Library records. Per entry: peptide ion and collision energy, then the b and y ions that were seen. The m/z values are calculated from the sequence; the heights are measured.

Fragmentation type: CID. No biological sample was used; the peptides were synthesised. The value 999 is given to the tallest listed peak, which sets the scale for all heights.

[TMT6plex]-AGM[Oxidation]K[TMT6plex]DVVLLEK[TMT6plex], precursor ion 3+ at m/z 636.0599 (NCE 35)
(489.28 999) b5^2
(929.62 500) y6
(505.32 333) y2
(538.81 333) b6^2
(588.35 333) b7^2
(618.40 333) y3
(644.89 333) b8^2
(701.43 333) b9^2
(731.49 333) y4
(376.28 166) y1
(830.55 166) y5

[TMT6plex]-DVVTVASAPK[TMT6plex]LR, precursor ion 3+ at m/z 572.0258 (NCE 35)
(743.45 999) b5
(742.51 973) y4
(770.48 726) b11^2
(685.44 661) y11^2
(543.33 558) b3
(644.38 558) b4
(371.76 428) y4^2
(635.91 428) y10^2
(345.20 376) b1
(444.27 311) b2
(586.37 311) y9^2
(814.49 311) b6
(971.62 311) y7
(713.94 285) b10^2
(900.58 285) y6
(535.85 272) y8^2
(645.46 234) y3
(901.52 221) b7
(407.28 208) y5^2
(813.55 208) y5
(972.56 208) b8
(450.80 169) y6^2
(1171.74 91) y9
(175.12 78) y1
(1070.69 78) y8
(288.20 52) y2
(323.23 52) y3^2

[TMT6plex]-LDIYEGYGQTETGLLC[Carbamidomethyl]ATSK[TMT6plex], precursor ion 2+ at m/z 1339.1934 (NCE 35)
(863.47 999) b5
(458.28 839) b2
(1179.66 759) y9
(1814.92 739) y15
(1594.83 729) y13
(1083.56 689) b7
(1078.61 679) y8
(795.42 619) y5
(920.49 619) b6
(1268.64 599) b9
(1409.75 589) y11
(908.51 519) y6
(734.43 500) b4
(571.37 470) b3
(1308.70 440) y10
(1498.73 430) b11
(1140.58 370) b8
(1769.88 290) b14
(1943.96 270) y16
(564.36 250) y3
(1882.96 250) b15
(635.39 240) y4
(1021.59 240) y7
(1599.77 240) b12
(463.31 230) y2
(1757.89 230) y14
(1369.68 160) b10
(1656.80 150) b13
(1168.07 140) y19^2
(1537.81 130) y12
(1054.01 110) y17^2
(1110.56 90) y18^2
(705.38 50) y11^2
(376.28 40) y1
(907.96 40) y15^2
(972.48 30) y16^2
(797.92 20) y13^2
(879.45 20) y14^2

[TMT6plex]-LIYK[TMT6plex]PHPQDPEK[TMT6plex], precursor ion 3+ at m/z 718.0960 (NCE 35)
(775.96 999) b9^2
(602.37 666) y3
(605.89 246) b6^2
(942.51 188) y6
(488.83 116) b4^2
(376.28 101) y1
(905.52 72) y11^2
(976.66 72) b4
(343.25 58) b1
(848.97 58) y10^2
(1210.77 58) b6
(456.34 43) b2
(654.42 43) b7^2
(359.20 29) y4^2
(471.76 29) y6^2
(619.40 29) b3
(767.44 29) y9^2
(889.01 29) b11^2
(1176.62 29) y8
(505.32 14) y2
(588.81 14) y8^2

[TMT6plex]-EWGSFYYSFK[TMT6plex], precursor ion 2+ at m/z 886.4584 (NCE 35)
(610.38 999) y3
(773.44 919) y4
(1413.70 829) y9
(1227.62 749) y8
(376.28 709) y1
(936.50 689) y5
(999.48 629) b6
(359.21 609) b1
(836.41 609) b5
(1083.57 539) y6
(1162.54 509) b7
(689.35 490) b4
(523.34 460) y2
(545.29 410) b2
(1170.60 370) y7
(1249.57 370) b8
(602.31 350) b3
(707.36 280) y9^2
(1396.64 130) b9
(542.29 30) y6^2

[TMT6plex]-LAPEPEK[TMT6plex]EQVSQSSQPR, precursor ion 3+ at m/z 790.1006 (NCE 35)
(864.96 999) y13^2
(978.01 739) y15^2
(640.39 579) b4
(414.29 470) b2
(1013.52 430) y16^2
(343.25 330) b1
(751.91 330) y11^2
(676.89 300) b8^2
(740.92 280) b9^2
(612.37 220) b7^2
(1049.07 180) b15^2
(866.48 170) b6
(1097.59 170) b16^2
(1016.51 160) y9
(888.45 130) y8
(898.00 110) b12^2
(833.97 90) b11^2
(941.52 90) b13^2
(1145.55 90) y10
(574.29 80) y5
(272.17 60) y2
(929.48 60) y14^2
(985.04 60) b14^2
(487.26 50) y4
(702.35 50) y6
(400.23 20) y3
(511.34 20) b3
(816.43 20) y12^2
(1502.81 20) y11
(1728.91 20) y13

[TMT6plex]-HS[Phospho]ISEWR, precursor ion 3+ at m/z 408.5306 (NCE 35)
(577.27 999) y4
(361.20 609) y2
(367.23 330) b1
(490.24 250) y3
(432.20 190) b5^2
(324.16 160) b3^2
(267.62 140) b2^2
(534.23 130) b2
(345.68 80) y5^2
(525.24 60) b6^2
(690.36 60) y5
(184.12 50) b1^2
(289.14 50) y4^2
(175.12 40) y1

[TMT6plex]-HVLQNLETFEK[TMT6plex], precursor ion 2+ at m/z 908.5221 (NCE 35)
(411.25 999) b5^2
(1350.75 959) y9
(466.30 699) b2
(753.43 649) y4
(367.23 619) b1
(1109.60 589) y7
(376.28 569) y1
(1449.82 519) y10
(707.44 480) b4
(821.48 480) b5
(1063.61 470) b7
(1237.66 460) y8
(579.38 450) b3
(882.48 430) y5
(1440.77 410) b10
(995.56 320) y6
(505.32 310) y2
(934.57 290) b6
(652.39 280) y3
(1311.73 120) b9
(1164.66 110) b8
(656.37 100) b9^2
(467.79 80) b6^2
(619.33 30) y8^2
(720.89 30) b10^2
(441.74 10) y5^2
(498.28 10) y6^2
(532.31 10) b7^2
(675.88 10) y9^2